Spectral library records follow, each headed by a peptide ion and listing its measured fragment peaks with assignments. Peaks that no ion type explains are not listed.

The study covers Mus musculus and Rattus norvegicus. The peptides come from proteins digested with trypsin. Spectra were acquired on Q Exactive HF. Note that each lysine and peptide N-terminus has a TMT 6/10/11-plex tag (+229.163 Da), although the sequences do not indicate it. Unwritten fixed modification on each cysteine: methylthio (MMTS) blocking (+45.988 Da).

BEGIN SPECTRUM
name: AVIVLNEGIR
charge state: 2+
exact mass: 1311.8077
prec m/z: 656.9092
mz|rel_int (%)|assignment
143.117|13|int GI-CO
158.092|15|y1-NH3
171.112|11|int GI
175.118|48|y1
185.164|15|int VI-CO
213.158|16|int VI
228.133|6|int LN
230.169|100|cleaved tag
244.091|9|int NE
273.210|36|a1
301.112|4|int NEG
301.205|70|b1
345.222|30|y3
372.278|17|a2
400.273|66|b2
485.363|5|a3
513.357|52|b3
612.424|31|b4
647.902|11|parent-H2O 2+
701.390|4|y6
725.508|21|b5
800.456|12|y7
839.553|5|b6
913.537|22|y8
968.595|17|b7
1012.611|27|y9
1025.611|9|b8
END SPECTRUM
How sure: secure

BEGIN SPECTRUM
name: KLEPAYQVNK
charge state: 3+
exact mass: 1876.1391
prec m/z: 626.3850
mz|rel_int (%)|assignment
136.075|22|imm(Y)
141.101|4|int PA-CO
169.096|4|int PA
230.169|100|cleaved tag
294.217|16|b1 2+
350.759|10|b2 2+
376.274|22|y1
415.279|64|b3 2+
463.805|19|b4 2+
473.289|3|y2-NH3
490.317|39|y2
499.323|28|b5 2+
559.432|5|a1
580.855|22|b6 2+
587.427|14|b1
589.386|42|y3
620.377|5|parent-H2O 3+
620.709|19|parent-NH3 3+
644.883|38|b7 2+
694.419|10|b8 2+
694.921|15|b8 2+ iso1
700.416|5|y4-NH3
717.439|18|y4
829.553|22|b3
880.506|11|y5
951.543|4|y6
1048.589|20|y7
END SPECTRUM
How sure: secure

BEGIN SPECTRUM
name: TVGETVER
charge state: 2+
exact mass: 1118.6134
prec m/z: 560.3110
mz|rel_int (%)|assignment
112.086|8|imm(R-NH3)
158.092|21|y1-NH3
175.118|66|y1
230.169|100|cleaved tag
287.134|10|y2-NH3
288.116|6|int GET
303.221|12|a1
331.215|39|b1
430.284|11|b2
459.310|12|a3
487.304|21|b3
504.274|24|y4
551.307|9|parent-H2O 2+
616.345|40|b4
717.395|30|b5
789.408|10|y7
816.458|10|b6
945.503|28|b7
END SPECTRUM
How sure: secure

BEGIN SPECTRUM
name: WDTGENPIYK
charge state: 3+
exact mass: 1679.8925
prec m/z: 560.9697
mz|rel_int (%)|assignment
136.075|27|imm(Y)
159.090|3|imm(W)
230.169|100|cleaved tag
376.273|66|y1
416.247|5|b1
531.273|24|b2
539.336|93|y2
614.309|4|b3-H2O
632.321|6|b3
652.419|6|y3
689.342|12|b4
749.470|6|y4
790.388|5|a5
818.381|24|b5
915.403|4|b6-NH3
932.428|39|b6
END SPECTRUM
How sure: secure